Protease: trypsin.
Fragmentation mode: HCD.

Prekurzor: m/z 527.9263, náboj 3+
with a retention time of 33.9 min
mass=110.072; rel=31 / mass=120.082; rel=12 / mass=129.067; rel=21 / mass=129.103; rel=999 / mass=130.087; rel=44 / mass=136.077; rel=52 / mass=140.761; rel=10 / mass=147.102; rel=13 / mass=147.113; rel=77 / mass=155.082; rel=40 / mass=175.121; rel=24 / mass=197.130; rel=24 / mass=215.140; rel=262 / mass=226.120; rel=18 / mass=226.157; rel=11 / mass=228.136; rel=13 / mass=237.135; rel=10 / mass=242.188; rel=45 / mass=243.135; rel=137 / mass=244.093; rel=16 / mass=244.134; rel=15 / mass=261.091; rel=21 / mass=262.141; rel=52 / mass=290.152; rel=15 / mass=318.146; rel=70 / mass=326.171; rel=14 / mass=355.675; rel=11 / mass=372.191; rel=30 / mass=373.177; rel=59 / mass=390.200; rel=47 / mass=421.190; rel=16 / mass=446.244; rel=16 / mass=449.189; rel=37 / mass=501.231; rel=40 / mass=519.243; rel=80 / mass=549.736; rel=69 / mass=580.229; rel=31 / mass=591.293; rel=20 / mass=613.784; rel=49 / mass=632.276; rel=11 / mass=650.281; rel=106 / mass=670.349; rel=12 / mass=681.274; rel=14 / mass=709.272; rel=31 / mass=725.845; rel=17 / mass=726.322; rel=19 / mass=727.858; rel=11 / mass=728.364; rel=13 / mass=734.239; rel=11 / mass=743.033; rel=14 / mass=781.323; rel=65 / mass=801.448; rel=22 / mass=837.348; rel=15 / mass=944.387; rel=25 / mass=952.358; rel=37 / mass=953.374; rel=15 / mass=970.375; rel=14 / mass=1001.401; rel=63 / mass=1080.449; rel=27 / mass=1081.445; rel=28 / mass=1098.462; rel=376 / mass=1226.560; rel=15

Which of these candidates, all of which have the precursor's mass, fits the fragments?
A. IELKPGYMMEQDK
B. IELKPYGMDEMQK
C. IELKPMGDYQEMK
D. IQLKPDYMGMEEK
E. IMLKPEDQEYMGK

Candidate A: IELKPGYMMEQDK. b and y ions matched in the spectrum: 14 for A, 10 for B, 7 for C, 1 for D and 1 for E.

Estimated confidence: firm
Fragment ions: 129.103 = y1-H2O+ | 130.087 = y1-NH3+ | 136.077 = Imm-Y | 147.113 = y1+ | 155.082 = int PG | 215.140 = a2+ | 226.157 = int KP | 242.188 = int LK | 243.135 = b2+ | 244.093 = int QD | 261.091 = int ME | 262.141 = y2+ | 318.146 = int PGY | 372.191 = y3-H2O+ | 373.177 = y3-NH3+ | 390.200 = y3+ | 446.244 = int KPGY | 449.189 = int PGYM | 501.231 = y4-H2O+ | 519.243 = y4+ | 549.736 = y9++ | 580.229 = int PGYMM | 613.784 = y10++ | 632.276 = y5-H2O+ | 650.281 = y5+ | 709.272 = int PGYMME | 725.845 = y12-H2O++ | 781.323 = y6+ | 801.448 = b7+ | 944.387 = y7+ | 1001.401 = y8+ | 1080.449 = y9-H2O+ | 1081.445 = y9-NH3+ | 1098.462 = y9+ | 1226.560 = y10+